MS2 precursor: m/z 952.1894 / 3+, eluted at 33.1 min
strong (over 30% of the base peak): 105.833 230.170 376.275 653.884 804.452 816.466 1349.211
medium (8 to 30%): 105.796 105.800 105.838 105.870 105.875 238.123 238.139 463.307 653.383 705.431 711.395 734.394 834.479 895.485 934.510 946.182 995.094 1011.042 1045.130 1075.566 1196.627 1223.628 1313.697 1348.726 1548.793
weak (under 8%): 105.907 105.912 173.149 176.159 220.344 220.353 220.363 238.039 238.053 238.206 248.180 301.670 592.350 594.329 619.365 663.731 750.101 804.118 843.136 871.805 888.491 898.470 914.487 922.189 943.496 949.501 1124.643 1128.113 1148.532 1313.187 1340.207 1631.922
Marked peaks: y1 +K(tmt) = 376.275, y2 +S = 463.307, y3 +E = 592.350, y4 +L = 705.431, y5 +E = 834.479, y6 +D = 949.501, y7++ +K(tmt) = 653.884, y8++ +D = 711.395, y10 +PI = 1631.922, y10++ = 816.466, y11++ +K(tmt) = 995.094, y13++ +C(cam)V = 1124.643, y16+++ +SDY = 871.805, y17+++ +A = 895.485, y18+++ +G = 914.487, b9 = 1223.628, b12 +PID = 1548.793, b14++ +K(tmt)D = 1011.042, b15++ +E = 1075.566, b17++ +LE = 1196.627, precursor-H2O+++ = 946.182, tag ion = 230.170
Putative IDs:
1. LGASDYC(cam)VK(tmt)PIDK(tmt)DELESK(tmt) - near certain, 99%
PTMs: carbamidomethylation on C7, a TMT 6/10/11-plex tag on K9, a TMT 6/10/11-plex tag on K13 and a TMT 6/10/11-plex tag on K19
Intensity explained: 50%
Backbone bonds with an ion: 14 of 18
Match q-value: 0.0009
Taxon: Oceanidesulfovibrio marinus
Stretches of unproven order: S4-Y6, C7-V8, P10-I11

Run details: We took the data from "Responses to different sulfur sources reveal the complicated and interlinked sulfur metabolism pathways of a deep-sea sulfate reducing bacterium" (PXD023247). Source organism: Oceanidesulfovibrio marinus. Protease: trypsin. Mass spectrometer Q Exactive Plus, fragmentation HCD.